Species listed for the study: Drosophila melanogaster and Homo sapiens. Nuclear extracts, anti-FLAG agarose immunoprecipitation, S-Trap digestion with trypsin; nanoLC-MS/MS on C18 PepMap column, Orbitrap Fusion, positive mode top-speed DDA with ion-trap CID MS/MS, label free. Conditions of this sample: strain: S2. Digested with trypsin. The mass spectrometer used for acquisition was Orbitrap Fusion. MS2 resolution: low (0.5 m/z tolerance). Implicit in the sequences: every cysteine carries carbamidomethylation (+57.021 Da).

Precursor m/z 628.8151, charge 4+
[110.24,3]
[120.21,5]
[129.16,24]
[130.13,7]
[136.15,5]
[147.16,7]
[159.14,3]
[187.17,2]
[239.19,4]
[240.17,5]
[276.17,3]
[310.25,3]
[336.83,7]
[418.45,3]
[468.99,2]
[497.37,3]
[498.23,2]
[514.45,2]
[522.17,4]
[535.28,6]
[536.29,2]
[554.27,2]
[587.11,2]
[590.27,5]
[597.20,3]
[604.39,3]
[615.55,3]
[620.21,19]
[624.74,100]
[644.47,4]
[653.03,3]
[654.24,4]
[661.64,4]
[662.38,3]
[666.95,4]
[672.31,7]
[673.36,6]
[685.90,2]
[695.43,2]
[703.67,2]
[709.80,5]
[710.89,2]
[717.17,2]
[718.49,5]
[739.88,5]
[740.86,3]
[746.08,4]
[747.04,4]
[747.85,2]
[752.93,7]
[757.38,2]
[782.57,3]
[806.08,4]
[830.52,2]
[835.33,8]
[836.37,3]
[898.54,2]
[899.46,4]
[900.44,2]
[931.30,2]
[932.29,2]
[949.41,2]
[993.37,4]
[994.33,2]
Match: QKEETEGFKIDTLGTYHGMSLK
How sure: confident, 99%
Chemical formula: C110H174N28O37S
Precursor mass error: -0.1 ppm
Matched intensity: 23%
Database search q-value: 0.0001
Annotated peaks:
  129.16 b2++ or y1-H2O
  136.15 immonium Y
  147.16 y1
  535.28 y5
  536.29 y5 isotope
  604.39 y11++
  672.31 y6
  718.49 y13++
  782.57 y14++
  835.33 y7
  836.37 y7 isotope
  949.41 b8
  993.37 y9
  994.33 y9 isotope